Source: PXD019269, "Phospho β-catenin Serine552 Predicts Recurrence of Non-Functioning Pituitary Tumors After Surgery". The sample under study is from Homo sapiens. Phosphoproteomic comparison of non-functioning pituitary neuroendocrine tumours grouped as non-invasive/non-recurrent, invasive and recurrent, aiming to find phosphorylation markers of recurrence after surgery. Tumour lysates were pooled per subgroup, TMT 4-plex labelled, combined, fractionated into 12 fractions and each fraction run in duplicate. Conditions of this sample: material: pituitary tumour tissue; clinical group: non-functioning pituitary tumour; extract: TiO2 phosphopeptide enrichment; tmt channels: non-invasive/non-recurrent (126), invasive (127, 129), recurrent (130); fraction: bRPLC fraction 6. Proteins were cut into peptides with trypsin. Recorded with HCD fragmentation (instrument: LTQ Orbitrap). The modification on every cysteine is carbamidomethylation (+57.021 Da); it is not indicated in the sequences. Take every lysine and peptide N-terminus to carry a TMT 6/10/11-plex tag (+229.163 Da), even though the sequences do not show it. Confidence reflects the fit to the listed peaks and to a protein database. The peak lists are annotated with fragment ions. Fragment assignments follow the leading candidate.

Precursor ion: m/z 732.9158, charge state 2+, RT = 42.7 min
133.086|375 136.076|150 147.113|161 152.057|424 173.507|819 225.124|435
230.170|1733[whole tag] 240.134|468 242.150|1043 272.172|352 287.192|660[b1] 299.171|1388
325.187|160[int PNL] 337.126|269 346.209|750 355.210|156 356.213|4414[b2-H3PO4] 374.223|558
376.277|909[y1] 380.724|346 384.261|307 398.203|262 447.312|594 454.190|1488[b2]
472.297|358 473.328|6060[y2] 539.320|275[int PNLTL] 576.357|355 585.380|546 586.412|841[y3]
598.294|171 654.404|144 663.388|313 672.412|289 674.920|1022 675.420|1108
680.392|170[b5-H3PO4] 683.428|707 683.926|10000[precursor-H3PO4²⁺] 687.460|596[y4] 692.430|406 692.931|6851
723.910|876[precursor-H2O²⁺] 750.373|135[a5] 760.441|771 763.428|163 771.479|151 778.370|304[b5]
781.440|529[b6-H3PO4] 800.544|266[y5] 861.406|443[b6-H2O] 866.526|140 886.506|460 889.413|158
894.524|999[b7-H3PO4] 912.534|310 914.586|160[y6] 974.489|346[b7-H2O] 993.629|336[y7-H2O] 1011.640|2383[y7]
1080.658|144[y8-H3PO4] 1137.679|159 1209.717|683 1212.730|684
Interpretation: GS[+79.9663]PNLTLPK [99%]
Monoisotopic mass: 1463.8155 Da; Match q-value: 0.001; Taxon: Homo sapiens; Precursor neutral mass: 1463.817 Da; Residues whose order the peaks leave open: none